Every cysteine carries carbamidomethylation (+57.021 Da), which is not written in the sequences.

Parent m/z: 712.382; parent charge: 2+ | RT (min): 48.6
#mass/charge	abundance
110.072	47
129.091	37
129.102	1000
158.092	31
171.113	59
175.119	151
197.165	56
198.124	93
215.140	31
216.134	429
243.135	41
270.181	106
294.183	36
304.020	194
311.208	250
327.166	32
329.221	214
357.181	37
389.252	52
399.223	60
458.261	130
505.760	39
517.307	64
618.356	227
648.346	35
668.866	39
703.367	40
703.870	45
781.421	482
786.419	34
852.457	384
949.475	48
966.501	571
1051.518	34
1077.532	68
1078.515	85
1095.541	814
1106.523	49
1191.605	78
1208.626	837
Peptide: SKLENAYTQTLR (prob. 0.99)
Chemical formula: C61H102N18O21; Intensity explained: 73%; Backbone bonds with an ion: 10 of 11; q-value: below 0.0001; From protein: Uncharacterized protein (HCBAA847_0498, A0AAI8ML73); Precursor neutral mass: 1422.749 Da
Peak annotations: 158.092 y1-NH3; 175.119 y1; 198.124 b2-H2O; 215.140 TL internal; 216.134 b2; 243.135 LE internal; 311.208 b3-H2O; 329.221 b3; 389.252 y3; 458.261 b4; 517.307 y4; 618.356 y5; 668.866 y11++; 703.870 parent-NH3++; 781.421 y6; 852.457 y7; 949.475 y8-NH3; 966.501 y8; 1077.532 y9-H2O; 1078.515 y9-NH3; 1095.541 y9; 1191.605 y10-NH3; 1208.626 y10

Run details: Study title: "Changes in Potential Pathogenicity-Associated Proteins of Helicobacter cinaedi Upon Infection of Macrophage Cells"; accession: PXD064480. Organism: Helicobacter cinaedi CCUG 18818 = ATCC BAA-847. The sample: strain: ATCC BAA-847. Digestion: trypsin. Acquired on Q Exactive HF.